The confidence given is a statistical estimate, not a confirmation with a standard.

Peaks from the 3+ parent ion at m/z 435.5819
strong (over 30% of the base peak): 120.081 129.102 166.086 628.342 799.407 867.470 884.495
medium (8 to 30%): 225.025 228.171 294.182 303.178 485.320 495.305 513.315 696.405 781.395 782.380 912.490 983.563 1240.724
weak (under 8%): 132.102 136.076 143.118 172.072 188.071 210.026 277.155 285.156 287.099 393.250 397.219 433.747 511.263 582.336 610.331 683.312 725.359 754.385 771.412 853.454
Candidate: REKVDNGIVKF - 0.99
Mods: none | Theoretical neutral mass: 1303.7248 Da | Precursor error: -0.7 ppm | Neutral mass: 1303.724 Da | Order not fixed by the main ion series: R1-V4, N6-G7
Peak annotations: 166.086 [y1], 294.182 [y2], 393.250 [y3], 513.315 [b4], 628.342 [b5], 799.407 [b7], 912.490 [b8], 277.155 [y2-NH3], 397.219 [b3-NH3], 495.305 [b4-H2O], 610.331 [b5-H2O], 725.359 [b6-NH3], 781.395 [b7-H2O], 782.380 [b7-NH3], 485.320 [a4], 771.412 [a7], 884.495 [a8], 285.156 [internal-NGI], 287.099 [internal-DNG], 120.081 [imm(F)]

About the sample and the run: Sample origin: Caenorhabditis elegans. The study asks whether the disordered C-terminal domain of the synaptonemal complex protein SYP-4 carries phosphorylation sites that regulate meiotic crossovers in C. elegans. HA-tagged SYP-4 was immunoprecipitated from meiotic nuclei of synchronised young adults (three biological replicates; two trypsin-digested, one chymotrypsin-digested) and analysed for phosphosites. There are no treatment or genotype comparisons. The sample: strain: syp-4::ha(ie29); gfp::cosa-1(meIs8); genotype: HA-tagged SYP-4, GFP-tagged COSA-1; material: meiotic nuclei from germline; time: young adult (48 hours after L1); medium: peptone-enriched nematode growth medium with E. coli OP50; treatment: bait: anti-HA antibody (SYP-4::HA); extract: anti-HA immunoprecipitation, in-gel digestion. Proteins were subjected to digestion with chymotrypsin.